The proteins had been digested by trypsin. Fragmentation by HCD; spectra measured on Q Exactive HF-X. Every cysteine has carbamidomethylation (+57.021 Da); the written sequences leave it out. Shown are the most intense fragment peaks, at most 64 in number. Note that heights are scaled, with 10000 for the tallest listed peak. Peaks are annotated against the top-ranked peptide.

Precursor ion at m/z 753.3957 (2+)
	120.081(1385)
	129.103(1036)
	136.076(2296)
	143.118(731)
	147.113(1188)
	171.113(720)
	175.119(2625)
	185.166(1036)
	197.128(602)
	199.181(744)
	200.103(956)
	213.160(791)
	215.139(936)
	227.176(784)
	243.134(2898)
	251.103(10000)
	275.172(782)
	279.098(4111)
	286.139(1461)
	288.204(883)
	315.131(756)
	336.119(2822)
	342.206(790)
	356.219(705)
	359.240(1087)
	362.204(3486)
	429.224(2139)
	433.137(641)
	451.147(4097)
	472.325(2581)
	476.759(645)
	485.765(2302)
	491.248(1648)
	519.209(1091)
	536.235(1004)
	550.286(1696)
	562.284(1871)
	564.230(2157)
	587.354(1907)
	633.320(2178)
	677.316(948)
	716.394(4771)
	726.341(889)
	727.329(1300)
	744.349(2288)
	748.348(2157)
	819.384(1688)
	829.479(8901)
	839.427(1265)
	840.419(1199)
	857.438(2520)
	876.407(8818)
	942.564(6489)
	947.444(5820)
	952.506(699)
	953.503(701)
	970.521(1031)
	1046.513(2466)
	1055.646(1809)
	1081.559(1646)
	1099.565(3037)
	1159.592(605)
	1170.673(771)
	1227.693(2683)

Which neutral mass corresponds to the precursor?
1504.777 Da = 2 × (m/z − 1.00728).

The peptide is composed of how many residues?
13 residues.

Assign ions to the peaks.
175.119 y1; 288.204 y2; 359.240 y3; 472.325 y4; 587.354 y5; 716.394 y6; 829.479 y7; 942.564 y8; 1055.646 y9; 1170.673 y10; 1227.693 y11; 279.098 b2; 336.119 b3; 451.147 b4; 564.230 b5; 677.316 b6; 433.137 b4-H2O; 251.103 a2; 536.235 a5; 199.181 LL-CO internal; 215.139 LE-CO internal; 227.176 LL internal; 243.134 LE internal; 286.139 GDL internal; 356.219 LLE internal; 136.076 immonium Y

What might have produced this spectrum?
DYGDLLLEDLAIR
Confidence in the match: confident, 99%

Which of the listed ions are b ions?
b2, b3, b4, b5 and b6.

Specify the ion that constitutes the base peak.
mz=251.103; ion=a2; description=the first 2 residues (DY), charge 1+, minus CO

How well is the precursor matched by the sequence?
Theory gives m/z 753.3959; the error is then -0.3 ppm.

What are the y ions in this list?
y1, y2, y3, y4, y5, y6, y7, y8, y9, y10 and y11.